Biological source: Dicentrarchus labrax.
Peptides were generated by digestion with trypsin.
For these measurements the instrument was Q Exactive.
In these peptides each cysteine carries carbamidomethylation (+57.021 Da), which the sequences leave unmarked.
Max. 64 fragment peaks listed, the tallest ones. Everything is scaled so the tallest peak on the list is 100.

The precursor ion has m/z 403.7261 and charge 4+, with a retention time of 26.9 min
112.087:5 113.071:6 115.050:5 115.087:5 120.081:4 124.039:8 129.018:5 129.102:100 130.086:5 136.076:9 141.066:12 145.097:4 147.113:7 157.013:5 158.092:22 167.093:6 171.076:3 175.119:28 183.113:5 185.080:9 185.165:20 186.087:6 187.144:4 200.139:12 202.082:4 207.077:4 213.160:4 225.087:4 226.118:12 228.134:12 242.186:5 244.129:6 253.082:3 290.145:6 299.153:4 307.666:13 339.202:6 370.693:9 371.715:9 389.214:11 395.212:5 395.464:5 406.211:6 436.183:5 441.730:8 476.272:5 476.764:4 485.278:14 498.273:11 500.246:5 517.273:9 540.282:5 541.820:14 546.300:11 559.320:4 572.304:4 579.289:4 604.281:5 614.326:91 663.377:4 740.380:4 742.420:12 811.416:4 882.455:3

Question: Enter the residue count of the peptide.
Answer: Its length is 14 residues.

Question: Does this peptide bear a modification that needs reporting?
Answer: No reportable modification.

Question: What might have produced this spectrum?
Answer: NATDKINIKPQVDR, 99%

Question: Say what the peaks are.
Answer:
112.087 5 R-NH3 immonium
113.071 6 ?
115.050 5 ?
115.087 5 ?
120.081 4 ?
124.039 8 ?
129.018 5 ?
129.102 100 ?
130.086 5 ?
136.076 9 ?
141.066 12 ?
145.097 4 ?
147.113 7 ?
157.013 5 ?
158.092 22 a2
167.093 6 ?
171.076 3 ?
175.119 28 y1
183.113 5 ?
185.080 9 ?
185.165 20 ?
186.087 6 b2
187.144 4 ?
200.139 12 ?
202.082 4 ?
207.077 4 ?
213.160 4 ?
225.087 4 ?
226.118 12 ?
228.134 12 ?
242.186 5 ?
244.129 6 ?
253.082 3 ?
290.145 6 y2
299.153 4 y5-NH3(2+)
307.666 13 y5(2+)
339.202 6 ?
370.693 9 ?
371.715 9 y6(2+)
389.214 11 y3
395.212 5 ?
395.464 5 ?
406.211 6 ?
436.183 5 ?
441.730 8 ?
476.272 5 y12(3+)
476.764 4 y8-NH3(2+)
485.278 14 y8(2+)
498.273 11 ?
500.246 5 y4-NH3
517.273 9 y4
540.282 5 ?
541.820 14 y9(2+)
546.300 11 ?
559.320 4 ?
572.304 4 ?
579.289 4 ?
604.281 5 ?
614.326 91 y5
663.377 4 y11(2+)
740.380 4 ?
742.420 12 y6
811.416 4 ?
882.455 3 ?

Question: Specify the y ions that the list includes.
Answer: y1, y2, y3, y4, y5, y6, y8, y9, y11 and y12.